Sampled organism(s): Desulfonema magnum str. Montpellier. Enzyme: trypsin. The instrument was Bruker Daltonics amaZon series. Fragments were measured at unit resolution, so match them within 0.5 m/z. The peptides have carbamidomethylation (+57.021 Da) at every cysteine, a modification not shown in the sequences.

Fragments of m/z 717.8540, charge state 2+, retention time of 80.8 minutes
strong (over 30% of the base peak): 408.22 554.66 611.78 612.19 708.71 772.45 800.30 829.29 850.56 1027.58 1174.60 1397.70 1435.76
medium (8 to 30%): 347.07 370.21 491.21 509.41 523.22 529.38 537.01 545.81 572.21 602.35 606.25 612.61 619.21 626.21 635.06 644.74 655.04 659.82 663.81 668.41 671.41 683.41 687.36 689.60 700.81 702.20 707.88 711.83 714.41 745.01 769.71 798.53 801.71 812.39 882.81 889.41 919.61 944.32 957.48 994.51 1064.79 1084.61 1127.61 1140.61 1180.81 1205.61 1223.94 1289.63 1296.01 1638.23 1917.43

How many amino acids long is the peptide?
Its length is 12 residues.

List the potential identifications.
VLDYDGHNIFNK
Certainty: secure

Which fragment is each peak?
y3 = 408.22; y6 = 772.45; y7 = 829.29; y8 = 944.32; y9++ = 554.66; y10++ = 612.19; y11++ = 668.41; b4 = 491.21; b5 = 606.25; b7 = 800.30; b9 = 1027.58; b10 = 1174.60; y7-NH3 = 812.39; y10-NH3 = 1205.61; prec-H2O++ = 708.71

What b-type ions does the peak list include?
b4, b5, b7, b9 and b10.

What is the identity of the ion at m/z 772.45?
m/z: 772.45 | Ion: y6 | Description: the last 6 residues (HNIFNK), charge 1+

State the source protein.
Uncharacterized protein (dnm_085790, A0A975BWI1), residues 72 to 83.

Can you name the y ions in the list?
y3, y6, y7, y8, y9, y10 and y11.